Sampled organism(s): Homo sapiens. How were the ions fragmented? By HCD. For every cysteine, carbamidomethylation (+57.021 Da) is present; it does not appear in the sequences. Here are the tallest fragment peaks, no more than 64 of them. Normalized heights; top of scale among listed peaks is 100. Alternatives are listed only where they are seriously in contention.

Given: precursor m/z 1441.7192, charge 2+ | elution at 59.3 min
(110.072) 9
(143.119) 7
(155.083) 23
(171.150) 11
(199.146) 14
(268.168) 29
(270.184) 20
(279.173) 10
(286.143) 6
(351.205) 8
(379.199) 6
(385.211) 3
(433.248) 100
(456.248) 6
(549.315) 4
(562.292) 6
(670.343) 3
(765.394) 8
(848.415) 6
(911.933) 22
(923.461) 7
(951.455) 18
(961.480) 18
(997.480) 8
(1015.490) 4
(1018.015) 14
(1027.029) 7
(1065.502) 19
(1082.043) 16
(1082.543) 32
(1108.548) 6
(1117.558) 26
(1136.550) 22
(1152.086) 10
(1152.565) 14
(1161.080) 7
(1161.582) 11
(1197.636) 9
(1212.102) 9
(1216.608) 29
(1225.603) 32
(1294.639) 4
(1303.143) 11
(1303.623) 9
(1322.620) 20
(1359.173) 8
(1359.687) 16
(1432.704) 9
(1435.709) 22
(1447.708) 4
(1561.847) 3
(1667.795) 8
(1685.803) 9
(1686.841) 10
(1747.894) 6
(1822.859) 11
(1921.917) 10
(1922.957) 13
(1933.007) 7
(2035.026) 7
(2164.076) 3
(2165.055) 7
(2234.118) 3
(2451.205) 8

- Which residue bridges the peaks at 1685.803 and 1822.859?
  The distance between the peaks is 137.056, which fits the residue mass of histidine (H), 137.059.

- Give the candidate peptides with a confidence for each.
  VVAVDADSGHNAWLSYHVLQASEPGLF
Probability: 99%

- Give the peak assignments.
  279.173 = y2, 433.248 = y4, 562.292 = y5, 848.415 = y8, 1197.636 = y11, 199.146 = b2, 270.184 = b3, 670.343 = b7, 951.455 = b10, 1065.502 = b11, 1136.550 = b12, 1322.620 = b13, 1435.709 = b14, 1685.803 = b16, 1822.859 = b17, 911.933 = b17^2+, 1921.917 = b18, 961.480 = b18^2+, 2035.026 = b19, 1018.015 = b19^2+, 1082.043 = b20^2+, 2234.118 = b21, 1117.558 = b21^2+, 1161.080 = b22^2+, 1225.603 = b23^2+, 1359.173 = b26^2+, 1667.795 = b16-18, 1108.548 = b21-18^2+, 1152.086 = b22-18^2+, 1152.565 = b22-17^2+, 1216.608 = b23-18^2+, 171.150 = a2, 923.461 = a10, 1432.704 = precursor-18^2+, 155.083 = int. PG, 268.168 = int. PGL, 286.143 = int. AVD, 385.211 = int. VAVD, 110.072 = immonium H, 1082.543 = b20^2+ isotope, 1161.582 = b22^2+ isotope

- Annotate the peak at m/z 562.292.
  The peak at m/z 562.292 belongs to y5, i.e. the last 5 residues (EPGLF), charge 1+.

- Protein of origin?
  Protocadherin gamma-B1 (PCDHGB1, Q9Y5G3), residues 587 to 613; it is shared, with other genes numbering 4.

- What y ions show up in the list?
  y2, y4, y5, y8 and y11.

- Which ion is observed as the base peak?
  Ion: y4. m/z: 433.248. Corresponds to the last 4 residues (PGLF), charge 1+.